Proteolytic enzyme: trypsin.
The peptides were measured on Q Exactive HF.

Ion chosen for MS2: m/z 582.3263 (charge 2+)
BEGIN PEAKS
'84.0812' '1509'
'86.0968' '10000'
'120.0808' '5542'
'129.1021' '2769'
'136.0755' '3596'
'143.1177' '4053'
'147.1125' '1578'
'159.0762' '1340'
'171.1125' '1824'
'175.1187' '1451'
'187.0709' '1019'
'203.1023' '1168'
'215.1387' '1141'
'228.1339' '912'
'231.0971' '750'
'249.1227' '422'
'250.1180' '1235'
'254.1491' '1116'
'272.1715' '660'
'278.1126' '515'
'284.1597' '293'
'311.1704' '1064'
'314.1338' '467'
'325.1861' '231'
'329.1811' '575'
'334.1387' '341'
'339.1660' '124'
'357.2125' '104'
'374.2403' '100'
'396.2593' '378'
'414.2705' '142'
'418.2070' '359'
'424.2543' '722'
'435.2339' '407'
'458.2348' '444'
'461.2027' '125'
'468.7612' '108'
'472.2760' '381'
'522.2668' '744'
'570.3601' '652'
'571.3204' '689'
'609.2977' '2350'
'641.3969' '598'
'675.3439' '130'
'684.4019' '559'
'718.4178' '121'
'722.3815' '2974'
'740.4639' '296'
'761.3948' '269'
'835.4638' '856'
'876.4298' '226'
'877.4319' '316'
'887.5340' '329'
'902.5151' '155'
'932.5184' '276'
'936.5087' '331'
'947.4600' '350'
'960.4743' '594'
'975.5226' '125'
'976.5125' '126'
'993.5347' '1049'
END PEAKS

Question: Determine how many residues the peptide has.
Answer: A total of 11 residues.

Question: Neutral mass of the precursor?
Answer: Subtract 1.00728 from the m/z and multiply the result by 2: 1162.638 Da.

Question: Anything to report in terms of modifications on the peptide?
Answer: No, none.

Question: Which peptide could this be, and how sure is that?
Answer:
1. GIGTIISSPYR | firm

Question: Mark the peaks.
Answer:
m/z 86.0968: immonium L/I
m/z 143.1177: a2
m/z 136.0755: immonium Y
m/z 722.3815: y6
m/z 609.2977: y5
m/z 171.1125: b2
m/z 175.1187: y1
m/z 159.0762: GT internal
m/z 215.1387: TI internal
m/z 311.1704: b4-H2O
m/z 993.5347: y9
m/z 228.1339: b3
m/z 835.4638: y7
m/z 522.2668: y4
m/z 424.2543: b5-H2O
m/z 329.1811: b4
m/z 435.2339: y3
m/z 418.2070: y3-NH3
m/z 936.5087: y8
m/z 976.5125: y9-NH3
m/z 975.5226: y9-H2O
m/z 468.7612: y8++

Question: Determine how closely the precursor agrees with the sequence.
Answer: Taking 582.3246 as the calculated m/z, the error equals +2.9 ppm.